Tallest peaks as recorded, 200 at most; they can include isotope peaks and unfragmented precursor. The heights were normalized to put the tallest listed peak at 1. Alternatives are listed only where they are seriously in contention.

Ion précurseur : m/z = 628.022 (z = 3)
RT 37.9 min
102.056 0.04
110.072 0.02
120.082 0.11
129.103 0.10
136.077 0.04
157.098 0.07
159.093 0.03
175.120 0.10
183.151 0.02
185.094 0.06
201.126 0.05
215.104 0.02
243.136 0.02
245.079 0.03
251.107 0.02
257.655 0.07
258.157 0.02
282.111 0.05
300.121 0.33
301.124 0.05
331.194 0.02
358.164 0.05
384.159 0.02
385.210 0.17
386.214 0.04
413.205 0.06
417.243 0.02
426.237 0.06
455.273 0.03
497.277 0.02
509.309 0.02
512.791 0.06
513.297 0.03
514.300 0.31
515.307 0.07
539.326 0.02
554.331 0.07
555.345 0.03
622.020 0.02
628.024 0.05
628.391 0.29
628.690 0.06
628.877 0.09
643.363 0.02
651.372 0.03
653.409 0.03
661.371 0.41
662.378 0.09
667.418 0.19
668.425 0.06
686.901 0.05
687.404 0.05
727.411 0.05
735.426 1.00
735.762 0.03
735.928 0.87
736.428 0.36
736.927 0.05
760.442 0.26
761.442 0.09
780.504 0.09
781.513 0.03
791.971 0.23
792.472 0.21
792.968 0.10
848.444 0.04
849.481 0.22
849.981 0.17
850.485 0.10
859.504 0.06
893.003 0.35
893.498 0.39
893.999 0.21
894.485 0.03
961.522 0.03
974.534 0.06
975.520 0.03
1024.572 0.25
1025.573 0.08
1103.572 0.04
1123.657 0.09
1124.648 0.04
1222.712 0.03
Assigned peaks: 175.120 -> y1 +R | 848.444 -> y6 | 961.522 -> y7 +L | 686.901 -> y11++ | 735.426 -> y12++ +P | 791.971 -> y13++ +I | 849.481 -> y14++ +D | 893.003 -> y15++ +S | 185.094 -> b2 +PS | 300.121 -> b3 +D | 413.205 -> b4 +I | 282.111 -> b3-H2O | 157.098 -> a2 | 385.210 -> a4 | 622.020 -> precursor-H2O+++ | 136.077 -> imm. Y | 159.093 -> imm. W | 301.124 -> b3 isotope | 386.214 -> a4 isotope | 687.404 -> y11++ isotope | 735.928 -> y12++ isotope | 736.428 -> y12++ 2nd isotope | 736.927 -> y12++ 3rd isotope | 792.472 -> y13++ isotope | 792.968 -> y13++ 2nd isotope | 849.981 -> y14++ isotope | 850.485 -> y14++ 2nd isotope | 893.498 -> y15++ isotope | 893.999 -> y15++ 2nd isotope
Candidate sequences:
- PSDIPAALRLPVQYWR - confident
Modified residues: none | Elemental formula: C88H136N24O22 | Calculated mass: 1881.0261 Da | Intensity explained: 58% | Bond coverage: 8 of 15 | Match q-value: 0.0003 | Protein match: Ancillary SecYEG translocon subunit/Cell division coordinator CpoB TPR domain-containing protein (C3Y92_12335, A0A4P6HLB0) | Neutral mass: 1881.044 Da | Residues the ladder does not order: A6-R9, P11-W15

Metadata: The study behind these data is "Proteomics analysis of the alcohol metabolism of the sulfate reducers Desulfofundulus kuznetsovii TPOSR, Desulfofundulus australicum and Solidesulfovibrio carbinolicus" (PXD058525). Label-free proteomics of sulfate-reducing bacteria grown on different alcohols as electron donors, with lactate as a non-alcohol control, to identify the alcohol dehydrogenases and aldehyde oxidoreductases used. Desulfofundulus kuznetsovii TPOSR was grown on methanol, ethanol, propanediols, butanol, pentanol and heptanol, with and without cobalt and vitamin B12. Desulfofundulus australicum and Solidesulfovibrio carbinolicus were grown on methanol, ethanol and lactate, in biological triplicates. Experimental condition: material: cells; genotype: wild type; treatment: electron donor: methanol; dose: 20 mM; medium: sulfate basal medium with cobalt and vitamin B12; time: mid-exponential phase. Digested with trypsin. Peptides were fragmented with HCD and the spectra were recorded on Orbitrap Exploris 480.